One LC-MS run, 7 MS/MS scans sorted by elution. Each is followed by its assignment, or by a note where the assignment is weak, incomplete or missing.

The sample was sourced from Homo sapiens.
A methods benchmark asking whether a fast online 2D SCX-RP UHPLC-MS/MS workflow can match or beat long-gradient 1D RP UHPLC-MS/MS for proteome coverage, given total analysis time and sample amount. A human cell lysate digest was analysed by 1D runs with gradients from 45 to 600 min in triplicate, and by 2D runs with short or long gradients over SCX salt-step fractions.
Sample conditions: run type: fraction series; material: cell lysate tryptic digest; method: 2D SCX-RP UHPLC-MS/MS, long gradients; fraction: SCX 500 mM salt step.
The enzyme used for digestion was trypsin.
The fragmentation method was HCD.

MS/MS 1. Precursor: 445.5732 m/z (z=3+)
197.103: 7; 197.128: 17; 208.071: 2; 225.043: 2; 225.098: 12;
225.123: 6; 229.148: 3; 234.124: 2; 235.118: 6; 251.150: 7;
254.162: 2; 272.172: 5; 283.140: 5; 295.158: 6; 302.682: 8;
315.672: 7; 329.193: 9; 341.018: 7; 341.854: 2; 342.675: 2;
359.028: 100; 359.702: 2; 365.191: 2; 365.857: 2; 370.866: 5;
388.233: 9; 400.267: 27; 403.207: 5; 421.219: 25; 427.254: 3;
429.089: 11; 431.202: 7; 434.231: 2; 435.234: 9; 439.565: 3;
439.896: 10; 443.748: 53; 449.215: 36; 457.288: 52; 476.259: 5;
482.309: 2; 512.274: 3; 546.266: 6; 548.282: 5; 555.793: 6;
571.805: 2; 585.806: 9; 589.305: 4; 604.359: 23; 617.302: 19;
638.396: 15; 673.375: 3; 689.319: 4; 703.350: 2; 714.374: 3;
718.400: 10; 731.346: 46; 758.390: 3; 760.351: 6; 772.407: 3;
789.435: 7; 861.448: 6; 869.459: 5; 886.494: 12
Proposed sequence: [Gln->pyro-Glu]-QLSHPANFGPRK, 99%
PTMs: cyclisation to pyroglutamate on the N-terminus
Cleavages seen: 8 of 11
Taxon: Homo sapiens
Matched peaks:
197.103: 7 "internal SH-CO"; 197.128: 17 "a2"; 208.071: 2 "unassigned"; 225.043: 2 "unassigned"; 225.098: 12 "internal SH";
225.123: 6 "b2"; 229.148: 3 "y4++"; 234.124: 2 "unassigned"; 235.118: 6 "internal HP"; 251.150: 7 "unassigned";
254.162: 2 "internal PR"; 272.172: 5 "unassigned"; 283.140: 5 "internal PAN"; 295.158: 6 "unassigned"; 302.682: 8 "y5++";
315.672: 7 "unassigned"; 329.193: 9 "unassigned"; 341.018: 7 "unassigned"; 341.854: 2 "y9+++"; 342.675: 2 "unassigned";
359.028: 100 "unassigned"; 359.702: 2 "y6++"; 365.191: 2 "unassigned"; 365.857: 2 "unassigned"; 370.866: 5 "y10+++";
388.233: 9 "unassigned"; 400.267: 27 "y3"; 403.207: 5 "unassigned"; 421.219: 25 "a4"; 427.254: 3 "unassigned";
429.089: 11 "unassigned"; 431.202: 7 "b4-H2O"; 434.231: 2 "unassigned"; 435.234: 9 "y8-NH3++"; 439.565: 3 "parent-H2O+++";
439.896: 10 "parent-NH3+++"; 443.748: 53 "y8++"; 449.215: 36 "b4"; 457.288: 52 "y4"; 476.259: 5 "unassigned";
482.309: 2 "unassigned"; 512.274: 3 "y9++"; 546.266: 6 "b5"; 548.282: 5 "unassigned"; 555.793: 6 "y10++";
571.805: 2 "unassigned"; 585.806: 9 "unassigned"; 589.305: 4 "a6"; 604.359: 23 "y5"; 617.302: 19 "b6";
638.396: 15 "unassigned"; 673.375: 3 "unassigned"; 689.319: 4 "unassigned"; 703.350: 2 "a7"; 714.374: 3 "unassigned";
718.400: 10 "y6"; 731.346: 46 "b7"; 758.390: 3 "unassigned"; 760.351: 6 "unassigned"; 772.407: 3 "y7-NH3";
789.435: 7 "y7"; 861.448: 6 "unassigned"; 869.459: 5 "y8-NH3"; 886.494: 12 "y8"

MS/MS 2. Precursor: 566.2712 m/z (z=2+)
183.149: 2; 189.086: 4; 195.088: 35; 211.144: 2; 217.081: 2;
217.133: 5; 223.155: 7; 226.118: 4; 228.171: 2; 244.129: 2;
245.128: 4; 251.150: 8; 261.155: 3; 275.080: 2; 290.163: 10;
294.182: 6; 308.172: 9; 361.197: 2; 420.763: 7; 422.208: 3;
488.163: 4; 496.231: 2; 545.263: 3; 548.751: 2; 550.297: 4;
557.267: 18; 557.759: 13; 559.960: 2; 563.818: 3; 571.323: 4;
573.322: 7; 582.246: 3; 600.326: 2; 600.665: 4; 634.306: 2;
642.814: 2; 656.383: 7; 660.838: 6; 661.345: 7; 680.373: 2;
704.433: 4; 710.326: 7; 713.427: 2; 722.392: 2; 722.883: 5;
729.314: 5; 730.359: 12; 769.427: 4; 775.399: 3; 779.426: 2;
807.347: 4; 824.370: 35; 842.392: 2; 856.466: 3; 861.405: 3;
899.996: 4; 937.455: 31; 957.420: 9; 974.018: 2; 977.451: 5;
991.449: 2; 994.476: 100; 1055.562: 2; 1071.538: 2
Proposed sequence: HGINC[Carbamidomethyl]FIN[Deamidated]R, 99%
PTMs: carbamidomethylation on C5 and deamidation on N8
Cleavages seen: 8 of 8
Taxon: Homo sapiens
Matched peaks:
183.149: 2 "unassigned"; 189.086: 4 "unassigned"; 195.088: 35 "b2"; 211.144: 2 "unassigned"; 217.081: 2 "unassigned";
217.133: 5 "unassigned"; 223.155: 7 "unassigned"; 226.118: 4 "unassigned"; 228.171: 2 "unassigned"; 244.129: 2 "unassigned";
245.128: 4 "unassigned"; 251.150: 8 "unassigned"; 261.155: 3 "unassigned"; 275.080: 2 "internal NC[Carbamidomethyl]"; 290.163: 10 "b3-H2O";
294.182: 6 "unassigned"; 308.172: 9 "b3"; 361.197: 2 "unassigned"; 420.763: 7 "unassigned"; 422.208: 3 "b4";
488.163: 4 "unassigned"; 496.231: 2 "unassigned"; 545.263: 3 "unassigned"; 548.751: 2 "unassigned"; 550.297: 4 "y4";
557.267: 18 "parent-H2O++"; 557.759: 13 "parent-NH3++"; 559.960: 2 "unassigned"; 563.818: 3 "unassigned"; 571.323: 4 "unassigned";
573.322: 7 "unassigned"; 582.246: 3 "b5"; 600.326: 2 "unassigned"; 600.665: 4 "unassigned"; 634.306: 2 "unassigned";
642.814: 2 "unassigned"; 656.383: 7 "unassigned"; 660.838: 6 "unassigned"; 661.345: 7 "unassigned"; 680.373: 2 "unassigned";
704.433: 4 "unassigned"; 710.326: 7 "y5"; 713.427: 2 "unassigned"; 722.392: 2 "unassigned"; 722.883: 5 "unassigned";
729.314: 5 "b6"; 730.359: 12 "unassigned"; 769.427: 4 "unassigned"; 775.399: 3 "unassigned"; 779.426: 2 "unassigned";
807.347: 4 "y6-NH3"; 824.370: 35 "y6"; 842.392: 2 "b7"; 856.466: 3 "unassigned"; 861.405: 3 "unassigned";
899.996: 4 "unassigned"; 937.455: 31 "y7"; 957.420: 9 "b8"; 974.018: 2 "unassigned"; 977.451: 5 "y8-NH3";
991.449: 2 "unassigned"; 994.476: 100 "y8"; 1055.562: 2 "unassigned"; 1071.538: 2 "unassigned"

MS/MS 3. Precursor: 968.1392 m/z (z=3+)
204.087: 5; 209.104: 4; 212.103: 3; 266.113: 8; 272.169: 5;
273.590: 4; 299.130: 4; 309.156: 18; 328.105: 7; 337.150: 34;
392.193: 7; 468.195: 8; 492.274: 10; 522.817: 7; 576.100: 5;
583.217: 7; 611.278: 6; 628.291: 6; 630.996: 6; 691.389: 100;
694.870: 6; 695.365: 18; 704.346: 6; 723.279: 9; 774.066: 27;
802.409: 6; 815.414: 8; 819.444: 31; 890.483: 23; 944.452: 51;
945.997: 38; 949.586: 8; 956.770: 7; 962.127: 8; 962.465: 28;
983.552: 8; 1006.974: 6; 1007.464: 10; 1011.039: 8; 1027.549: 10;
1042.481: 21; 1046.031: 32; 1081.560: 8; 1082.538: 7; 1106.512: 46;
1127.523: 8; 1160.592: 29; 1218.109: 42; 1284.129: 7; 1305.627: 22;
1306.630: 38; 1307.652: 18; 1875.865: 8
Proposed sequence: [Gln->pyro-Glu]-QGPAMDGTAAEPRPGAGSLQHAQPPPQPR, 90%
PTMs: cyclisation to pyroglutamate on the N-terminus
Cleavages seen: 12 of 28
Matched peaks:
204.087: 5 "unassigned"; 209.104: 4 "internal HA"; 212.103: 3 "unassigned"; 266.113: 8 "b3"; 272.169: 5 "y2";
273.590: 4 "unassigned"; 299.130: 4 "unassigned"; 309.156: 18 "a4"; 328.105: 7 "unassigned"; 337.150: 34 "b4";
392.193: 7 "unassigned"; 468.195: 8 "b5"; 492.274: 10 "unassigned"; 522.817: 7 "unassigned"; 576.100: 5 "unassigned";
583.217: 7 "b6"; 611.278: 6 "unassigned"; 628.291: 6 "unassigned"; 630.996: 6 "unassigned"; 691.389: 100 "y6";
694.870: 6 "unassigned"; 695.365: 18 "unassigned"; 704.346: 6 "unassigned"; 723.279: 9 "b8-H2O"; 774.066: 27 "unassigned";
802.409: 6 "y7-NH3"; 815.414: 8 "unassigned"; 819.444: 31 "y7"; 890.483: 23 "y8"; 944.452: 51 "unassigned";
945.997: 38 "y18++"; 949.586: 8 "unassigned"; 956.770: 7 "unassigned"; 962.127: 8 "parent-H2O+++"; 962.465: 28 "parent-NH3+++";
983.552: 8 "unassigned"; 1006.974: 6 "b21++"; 1007.464: 10 "unassigned"; 1011.039: 8 "unassigned"; 1027.549: 10 "y9";
1042.481: 21 "b22++"; 1046.031: 32 "y20++"; 1081.560: 8 "y21++"; 1082.538: 7 "unassigned"; 1106.512: 46 "b23++";
1127.523: 8 "unassigned"; 1160.592: 29 "y23++"; 1218.109: 42 "y24++"; 1284.129: 7 "unassigned"; 1305.627: 22 "unassigned";
1306.630: 38 "unassigned"; 1307.652: 18 "unassigned"; 1875.865: 8 "b20"

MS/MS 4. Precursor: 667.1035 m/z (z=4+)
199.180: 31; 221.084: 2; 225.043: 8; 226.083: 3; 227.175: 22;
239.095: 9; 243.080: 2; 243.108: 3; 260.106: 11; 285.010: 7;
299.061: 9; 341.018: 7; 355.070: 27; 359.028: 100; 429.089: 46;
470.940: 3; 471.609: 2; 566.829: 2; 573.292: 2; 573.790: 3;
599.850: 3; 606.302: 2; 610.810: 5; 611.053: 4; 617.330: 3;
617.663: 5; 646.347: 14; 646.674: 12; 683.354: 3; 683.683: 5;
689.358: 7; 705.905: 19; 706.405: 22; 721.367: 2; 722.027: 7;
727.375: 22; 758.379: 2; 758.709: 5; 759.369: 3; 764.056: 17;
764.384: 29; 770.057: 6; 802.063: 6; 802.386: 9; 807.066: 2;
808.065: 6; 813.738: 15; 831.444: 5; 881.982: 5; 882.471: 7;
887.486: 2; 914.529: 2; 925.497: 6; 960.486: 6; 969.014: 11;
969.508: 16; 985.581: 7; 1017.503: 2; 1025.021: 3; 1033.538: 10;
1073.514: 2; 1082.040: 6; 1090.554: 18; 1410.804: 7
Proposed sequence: LLMQNQ[Deamidated]SSTNHPGASIALSRPSLNK, 70%; or LLMQN[Deamidated]QSSTNHPGASIALSRPSLNK, 10%; or other, 20%
Too few site-determining ions to place the modification firmly.
Matched peaks (top candidate):
199.180: 31 "a2"; 221.084: 2 "unassigned"; 225.043: 8 "unassigned"; 226.083: 3 "unassigned"; 227.175: 22 "b2";
239.095: 9 "unassigned"; 243.080: 2 "unassigned"; 243.108: 3 "unassigned"; 260.106: 11 "unassigned"; 285.010: 7 "unassigned";
299.061: 9 "unassigned"; 341.018: 7 "unassigned"; 355.070: 27 "unassigned"; 359.028: 100 "unassigned"; 429.089: 46 "unassigned";
470.940: 3 "y14+++"; 471.609: 2 "unassigned"; 566.829: 2 "unassigned"; 573.292: 2 "unassigned"; 573.790: 3 "unassigned";
599.850: 3 "unassigned"; 606.302: 2 "unassigned"; 610.810: 5 "unassigned"; 611.053: 4 "unassigned"; 617.330: 3 "y18+++";
617.663: 5 "y18+++ iso1"; 646.347: 14 "y19+++"; 646.674: 12 "unassigned"; 683.354: 3 "unassigned"; 683.683: 5 "unassigned";
689.358: 7 "y20+++"; 705.905: 19 "y14++"; 706.405: 22 "y14++ iso1"; 721.367: 2 "unassigned"; 722.027: 7 "unassigned";
727.375: 22 "y21+++"; 758.379: 2 "unassigned"; 758.709: 5 "unassigned"; 759.369: 3 "unassigned"; 764.056: 17 "unassigned";
764.384: 29 "unassigned"; 770.057: 6 "y22+++"; 802.063: 6 "unassigned"; 802.386: 9 "unassigned"; 807.066: 2 "unassigned";
808.065: 6 "unassigned"; 813.738: 15 "y23+++"; 831.444: 5 "unassigned"; 881.982: 5 "y17++"; 882.471: 7 "unassigned";
887.486: 2 "unassigned"; 914.529: 2 "unassigned"; 925.497: 6 "y18++"; 960.486: 6 "unassigned"; 969.014: 11 "y19++";
969.508: 16 "y19++ iso1"; 985.581: 7 "y9"; 1017.503: 2 "unassigned"; 1025.021: 3 "y20-NH3++"; 1033.538: 10 "y20++";
1073.514: 2 "unassigned"; 1082.040: 6 "y21-NH3++"; 1090.554: 18 "y21++"; 1410.804: 7 "y14"

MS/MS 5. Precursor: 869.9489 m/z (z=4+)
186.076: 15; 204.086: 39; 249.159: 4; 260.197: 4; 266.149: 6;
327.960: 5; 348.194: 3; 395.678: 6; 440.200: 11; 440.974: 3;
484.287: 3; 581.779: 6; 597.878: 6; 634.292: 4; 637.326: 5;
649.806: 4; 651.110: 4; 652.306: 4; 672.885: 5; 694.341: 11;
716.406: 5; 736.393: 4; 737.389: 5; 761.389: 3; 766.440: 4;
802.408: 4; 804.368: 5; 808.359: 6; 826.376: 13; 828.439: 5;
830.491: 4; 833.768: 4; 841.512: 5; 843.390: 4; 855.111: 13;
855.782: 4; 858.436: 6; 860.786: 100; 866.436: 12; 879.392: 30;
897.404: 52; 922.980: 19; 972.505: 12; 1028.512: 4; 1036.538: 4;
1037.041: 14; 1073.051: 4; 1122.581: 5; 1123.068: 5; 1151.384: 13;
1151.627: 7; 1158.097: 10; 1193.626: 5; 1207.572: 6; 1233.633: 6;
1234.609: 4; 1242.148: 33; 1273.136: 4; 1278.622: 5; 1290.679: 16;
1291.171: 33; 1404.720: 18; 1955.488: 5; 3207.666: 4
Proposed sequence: GPGPGGSAASSAPPAATAQVLQAQPEKPQ[Deamidated]HYTYLK, 90%
PTMs: deamidation on Q29
Cleavages seen: 14 of 34
Taxon: Homo sapiens
Matched peaks:
186.076: 15 "unassigned"; 204.086: 39 "unassigned"; 249.159: 4 "unassigned"; 260.197: 4 "y2"; 266.149: 6 "internal APP";
327.960: 5 "unassigned"; 348.194: 3 "unassigned"; 395.678: 6 "unassigned"; 440.200: 11 "unassigned"; 440.974: 3 "unassigned";
484.287: 3 "unassigned"; 581.779: 6 "unassigned"; 597.878: 6 "unassigned"; 634.292: 4 "b9-H2O"; 637.326: 5 "unassigned";
649.806: 4 "unassigned"; 651.110: 4 "unassigned"; 652.306: 4 "b9"; 672.885: 5 "unassigned"; 694.341: 11 "y11-NH3++";
716.406: 5 "unassigned"; 736.393: 4 "unassigned"; 737.389: 5 "unassigned"; 761.389: 3 "unassigned"; 766.440: 4 "unassigned";
802.408: 4 "y13++"; 804.368: 5 "unassigned"; 808.359: 6 "b11-H2O"; 826.376: 13 "b11"; 828.439: 5 "y22+++";
830.491: 4 "unassigned"; 833.768: 4 "unassigned"; 841.512: 5 "unassigned"; 843.390: 4 "unassigned"; 855.111: 13 "unassigned";
855.782: 4 "unassigned"; 858.436: 6 "unassigned"; 860.786: 100 "y23+++"; 866.436: 12 "y14++"; 879.392: 30 "b12-H2O";
897.404: 52 "b12"; 922.980: 19 "y15++"; 972.505: 12 "y16++"; 1028.512: 4 "unassigned"; 1036.538: 4 "y17++";
1037.041: 14 "unassigned"; 1073.051: 4 "unassigned"; 1122.581: 5 "y19++"; 1123.068: 5 "unassigned"; 1151.384: 13 "unassigned";
1151.627: 7 "unassigned"; 1158.097: 10 "y20++"; 1193.626: 5 "y21++"; 1207.572: 6 "unassigned"; 1233.633: 6 "y22-NH3++";
1234.609: 4 "unassigned"; 1242.148: 33 "y22++"; 1273.136: 4 "unassigned"; 1278.622: 5 "unassigned"; 1290.679: 16 "y23++";
1291.171: 33 "y23++ iso1"; 1404.720: 18 "y11"; 1955.488: 5 "unassigned"; 3207.666: 4 "unassigned"

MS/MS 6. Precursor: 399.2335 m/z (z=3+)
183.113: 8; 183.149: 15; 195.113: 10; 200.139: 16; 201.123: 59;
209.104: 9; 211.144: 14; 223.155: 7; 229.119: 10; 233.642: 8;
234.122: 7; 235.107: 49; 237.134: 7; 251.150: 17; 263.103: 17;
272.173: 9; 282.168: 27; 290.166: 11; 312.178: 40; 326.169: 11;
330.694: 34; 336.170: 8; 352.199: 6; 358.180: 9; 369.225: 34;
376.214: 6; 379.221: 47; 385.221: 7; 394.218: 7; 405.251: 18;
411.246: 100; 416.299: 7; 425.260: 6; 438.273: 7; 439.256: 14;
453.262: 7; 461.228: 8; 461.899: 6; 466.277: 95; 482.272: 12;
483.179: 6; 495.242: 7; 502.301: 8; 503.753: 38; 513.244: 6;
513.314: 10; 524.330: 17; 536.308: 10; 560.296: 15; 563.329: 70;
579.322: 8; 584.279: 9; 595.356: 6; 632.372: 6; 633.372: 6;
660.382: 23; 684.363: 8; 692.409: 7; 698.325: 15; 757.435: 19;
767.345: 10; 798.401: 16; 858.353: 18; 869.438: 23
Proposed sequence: N[Deamidated]LPLPPPPPPR, 99%
PTMs: deamidation on N1
Cleavages seen: 8 of 10
Taxon: Homo sapiens
Matched peaks:
183.113: 8 "unassigned"; 183.149: 15 "internal LP-CO"; 195.113: 10 "internal PP"; 200.139: 16 "unassigned"; 201.123: 59 "a2";
209.104: 9 "unassigned"; 211.144: 14 "internal LP"; 223.155: 7 "unassigned"; 229.119: 10 "b2"; 233.642: 8 "y4++";
234.122: 7 "unassigned"; 235.107: 49 "unassigned"; 237.134: 7 "unassigned"; 251.150: 17 "unassigned"; 263.103: 17 "unassigned";
272.173: 9 "y2"; 282.168: 27 "y5++"; 290.166: 11 "unassigned"; 312.178: 40 "unassigned"; 326.169: 11 "b3";
330.694: 34 "y6++"; 336.170: 8 "unassigned"; 352.199: 6 "y3-NH3"; 358.180: 9 "unassigned"; 369.225: 34 "y3";
376.214: 6 "unassigned"; 379.221: 47 "y7++"; 385.221: 7 "unassigned"; 394.218: 7 "unassigned"; 405.251: 18 "internal PLPP";
411.246: 100 "unassigned"; 416.299: 7 "unassigned"; 425.260: 6 "unassigned"; 438.273: 7 "unassigned"; 439.256: 14 "b4";
453.262: 7 "unassigned"; 461.228: 8 "unassigned"; 461.899: 6 "unassigned"; 466.277: 95 "y4"; 482.272: 12 "unassigned";
483.179: 6 "unassigned"; 495.242: 7 "unassigned"; 502.301: 8 "internal PLPPP"; 503.753: 38 "unassigned"; 513.244: 6 "unassigned";
513.314: 10 "unassigned"; 524.330: 17 "unassigned"; 536.308: 10 "b5"; 560.296: 15 "unassigned"; 563.329: 70 "y5";
579.322: 8 "unassigned"; 584.279: 9 "unassigned"; 595.356: 6 "unassigned"; 632.372: 6 "unassigned"; 633.372: 6 "unassigned";
660.382: 23 "y6"; 684.363: 8 "unassigned"; 692.409: 7 "unassigned"; 698.325: 15 "unassigned"; 757.435: 19 "y7";
767.345: 10 "unassigned"; 798.401: 16 "unassigned"; 858.353: 18 "unassigned"; 869.438: 23 "unassigned"

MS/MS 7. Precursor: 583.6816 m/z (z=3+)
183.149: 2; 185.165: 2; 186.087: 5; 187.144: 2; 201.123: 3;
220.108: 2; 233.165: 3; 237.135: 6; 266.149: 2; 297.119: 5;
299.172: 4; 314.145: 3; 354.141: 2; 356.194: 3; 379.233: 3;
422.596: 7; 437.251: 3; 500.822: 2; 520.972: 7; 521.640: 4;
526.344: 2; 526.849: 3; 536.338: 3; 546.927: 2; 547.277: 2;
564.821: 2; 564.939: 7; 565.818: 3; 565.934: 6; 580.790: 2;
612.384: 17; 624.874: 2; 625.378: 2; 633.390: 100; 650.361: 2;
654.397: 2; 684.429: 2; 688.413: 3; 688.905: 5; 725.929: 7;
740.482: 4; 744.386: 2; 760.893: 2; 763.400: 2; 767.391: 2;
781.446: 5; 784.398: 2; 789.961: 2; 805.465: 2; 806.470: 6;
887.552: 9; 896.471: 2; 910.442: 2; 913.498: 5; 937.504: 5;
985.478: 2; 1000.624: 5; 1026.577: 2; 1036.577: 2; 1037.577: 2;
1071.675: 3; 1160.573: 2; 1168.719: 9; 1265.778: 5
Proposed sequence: GLQGQPPALFKPQLVR, 99%
PTMs: none
Cleavages seen: 10 of 15
Taxon: Homo sapiens
Matched peaks:
183.149: 2 "unassigned"; 185.165: 2 "unassigned"; 186.087: 5 "internal QG"; 187.144: 2 "unassigned"; 201.123: 3 "unassigned";
220.108: 2 "unassigned"; 233.165: 3 "unassigned"; 237.135: 6 "unassigned"; 266.149: 2 "internal PPA"; 297.119: 5 "unassigned";
299.172: 4 "b3"; 314.145: 3 "internal QGQ"; 354.141: 2 "unassigned"; 356.194: 3 "b4"; 379.233: 3 "internal PPAL";
422.596: 7 "unassigned"; 437.251: 3 "unassigned"; 500.822: 2 "y8++"; 520.972: 7 "unassigned"; 521.640: 4 "unassigned";
526.344: 2 "unassigned"; 526.849: 3 "unassigned"; 536.338: 3 "y9++"; 546.927: 2 "unassigned"; 547.277: 2 "unassigned";
564.821: 2 "unassigned"; 564.939: 7 "unassigned"; 565.818: 3 "unassigned"; 565.934: 6 "unassigned"; 580.790: 2 "unassigned";
612.384: 17 "y5"; 624.874: 2 "y11-NH3++"; 625.378: 2 "y11-NH3++ iso1"; 633.390: 100 "y11++"; 650.361: 2 "unassigned";
654.397: 2 "internal PPALFK"; 684.429: 2 "unassigned"; 688.413: 3 "unassigned"; 688.905: 5 "y12-NH3++"; 725.929: 7 "y13++";
740.482: 4 "y6"; 744.386: 2 "unassigned"; 760.893: 2 "unassigned"; 763.400: 2 "unassigned"; 767.391: 2 "unassigned";
781.446: 5 "y14-NH3++"; 784.398: 2 "unassigned"; 789.961: 2 "y14++"; 805.465: 2 "unassigned"; 806.470: 6 "unassigned";
887.552: 9 "y7"; 896.471: 2 "unassigned"; 910.442: 2 "unassigned"; 913.498: 5 "unassigned"; 937.504: 5 "unassigned";
985.478: 2 "unassigned"; 1000.624: 5 "y8"; 1026.577: 2 "unassigned"; 1036.577: 2 "unassigned"; 1037.577: 2 "unassigned";
1071.675: 3 "y9"; 1160.573: 2 "unassigned"; 1168.719: 9 "y10"; 1265.778: 5 "y11"